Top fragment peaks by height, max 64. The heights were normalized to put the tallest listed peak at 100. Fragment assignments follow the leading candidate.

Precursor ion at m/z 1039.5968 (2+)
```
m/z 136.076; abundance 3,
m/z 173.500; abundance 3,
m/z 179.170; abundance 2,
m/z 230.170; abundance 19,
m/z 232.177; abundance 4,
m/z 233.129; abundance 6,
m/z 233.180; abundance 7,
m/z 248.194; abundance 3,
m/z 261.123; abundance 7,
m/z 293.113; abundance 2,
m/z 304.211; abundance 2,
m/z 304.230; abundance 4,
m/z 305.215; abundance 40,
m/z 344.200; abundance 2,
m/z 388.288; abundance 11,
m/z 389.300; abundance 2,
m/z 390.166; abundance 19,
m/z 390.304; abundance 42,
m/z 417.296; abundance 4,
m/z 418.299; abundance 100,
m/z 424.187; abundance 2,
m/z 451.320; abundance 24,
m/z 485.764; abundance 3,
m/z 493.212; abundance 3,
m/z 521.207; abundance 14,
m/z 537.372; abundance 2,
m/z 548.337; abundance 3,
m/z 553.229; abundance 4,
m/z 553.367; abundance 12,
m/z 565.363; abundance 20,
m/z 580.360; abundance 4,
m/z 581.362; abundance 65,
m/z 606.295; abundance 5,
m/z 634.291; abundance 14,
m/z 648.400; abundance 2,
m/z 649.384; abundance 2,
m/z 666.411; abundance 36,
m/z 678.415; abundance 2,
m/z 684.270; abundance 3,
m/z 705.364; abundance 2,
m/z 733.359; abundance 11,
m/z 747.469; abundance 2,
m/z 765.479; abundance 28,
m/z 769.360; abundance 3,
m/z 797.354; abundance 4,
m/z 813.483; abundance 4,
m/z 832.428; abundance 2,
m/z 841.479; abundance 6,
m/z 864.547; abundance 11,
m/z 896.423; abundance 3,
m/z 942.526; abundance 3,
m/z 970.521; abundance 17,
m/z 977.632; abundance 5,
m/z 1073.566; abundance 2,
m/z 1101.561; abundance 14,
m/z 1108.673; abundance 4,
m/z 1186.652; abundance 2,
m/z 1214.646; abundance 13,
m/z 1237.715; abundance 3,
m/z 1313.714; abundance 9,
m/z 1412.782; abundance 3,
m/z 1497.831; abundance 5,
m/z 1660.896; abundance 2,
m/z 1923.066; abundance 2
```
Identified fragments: 451.32 [y1], 565.36 [y2], 666.41 [y3], 765.48 [y4], 864.55 [y5], 977.63 [y6], 1108.67 [y7], 1237.72 [y8], 1497.83 [y10], 1660.90 [y11], 418.30 [b1], 581.36 [b2], 678.42 [b3], 841.48 [b4], 970.52 [b5], 1101.56 [b6], 1214.65 [b7], 1313.71 [b8], 1412.78 [b9], 548.34 [y2-NH3], 648.40 [y3-H2O], 649.38 [y3-NH3], 747.47 [y4-H2O], 390.30 [a1], 553.37 [a2], 813.48 [a4], 942.53 [a5], 1073.57 [a6], 1186.65 [a7], 233.13 [internal YP-CO], 261.12 [internal YP], 293.11 [internal YE], 344.20 [internal MLV], 390.17 [internal PYE], 424.19 [internal YPY], 521.21 [internal PYEM], 553.23 [internal YPYE], 634.29 [internal PYEML], 733.36 [internal PYEMLV], 136.08 [Imm-Y], 305.22 [intact tag]
Top candidate: [+304.2071]-IYPYEMLVVTNK[+304.2071] (high)
Mods: a TMTpro tag on the N-terminus and a TMTpro tag on K12
Elemental formula: C85[13C]14H158N16[15N]4O25S
Theoretical neutral mass: 2077.1779 Da
Error: +0.6 ppm
Intensity explained: 85%
Cleavages seen: 11 of 11
Protein match: Dematin actin binding protein (Dmtn, A0A8I6AT61)
Protein positions: 342-353
Protein's organism: Rattus norvegicus

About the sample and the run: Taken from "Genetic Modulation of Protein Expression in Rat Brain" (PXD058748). Sample from Rattus norvegicus. Recorded for this sample: material: whole brain. Proteins were digested with trypsin. How were the spectra acquired? On Orbitrap Fusion, using HCD.